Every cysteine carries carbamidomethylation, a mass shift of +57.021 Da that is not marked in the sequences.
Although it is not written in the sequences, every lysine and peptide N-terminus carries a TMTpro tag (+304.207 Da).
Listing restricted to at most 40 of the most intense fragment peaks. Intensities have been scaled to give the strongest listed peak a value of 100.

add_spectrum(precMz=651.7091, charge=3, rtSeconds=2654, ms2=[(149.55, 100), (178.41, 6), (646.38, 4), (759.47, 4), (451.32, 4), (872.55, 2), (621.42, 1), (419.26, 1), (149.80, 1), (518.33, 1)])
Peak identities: 646.38 b3, 759.47 b4, 451.32 y1, 872.55 b5, 621.42 y3, 419.26 b1, 518.33 b2
Peptide candidates:
- NVQLICEGNGLK (highly likely, 90%)
Modified residues: only the fixed ones
Elemental formula: C72[13C]14H147N19[15N]4O25S
Monoisotopic mass: 1952.1010 Da
Error: +2.3 ppm
Matched intensity: 15%
Cleavages seen: 7 of 11
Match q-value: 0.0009
Measured neutral mass: 1952.105 Da
Order not fixed by the main ion series: C6-N9, G10-L11

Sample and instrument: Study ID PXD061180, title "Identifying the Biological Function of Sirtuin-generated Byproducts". Origin (species): Homo sapiens. Sample details: strain: HCT116; material: cell lysate; extract: soluble fraction after 48-58 °C heat gradient; multiplexed treatments: water control, O-acetyl-ADP-ribose, ADP-ribose, nicotinamide, NAD, AMP (1 mM each). Cleaved with trypsin. Fragmentation by HCD; spectra measured on Orbitrap Fusion Lumos.